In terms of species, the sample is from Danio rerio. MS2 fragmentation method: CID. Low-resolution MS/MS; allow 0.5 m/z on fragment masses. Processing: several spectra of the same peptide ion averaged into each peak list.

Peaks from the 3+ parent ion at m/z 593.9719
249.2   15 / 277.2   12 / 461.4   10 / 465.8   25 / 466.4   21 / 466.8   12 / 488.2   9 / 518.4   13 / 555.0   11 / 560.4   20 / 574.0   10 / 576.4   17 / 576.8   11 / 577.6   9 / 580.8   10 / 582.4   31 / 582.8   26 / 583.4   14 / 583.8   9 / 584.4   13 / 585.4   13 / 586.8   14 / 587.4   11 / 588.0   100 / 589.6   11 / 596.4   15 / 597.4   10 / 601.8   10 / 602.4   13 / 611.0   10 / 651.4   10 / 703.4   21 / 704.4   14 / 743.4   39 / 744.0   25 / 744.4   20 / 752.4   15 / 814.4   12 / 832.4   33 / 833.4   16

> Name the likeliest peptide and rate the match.
YIAIVSTTVETNDPEK
Match confidence: high

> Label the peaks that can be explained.
249.2 a2
277.2 b2
461.4 b4
466.4 y8²⁺
488.2 y4
560.4 b5
588.0 parent-H2O³⁺
602.4 y5
611.0 y11²⁺
703.4 y6
752.4 y14²⁺
814.4 y7-H2O
832.4 y7
833.4 y7 iso1

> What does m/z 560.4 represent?
At m/z 560.4: b5, corresponding to the first 5 residues (YIAIV), charge 1+.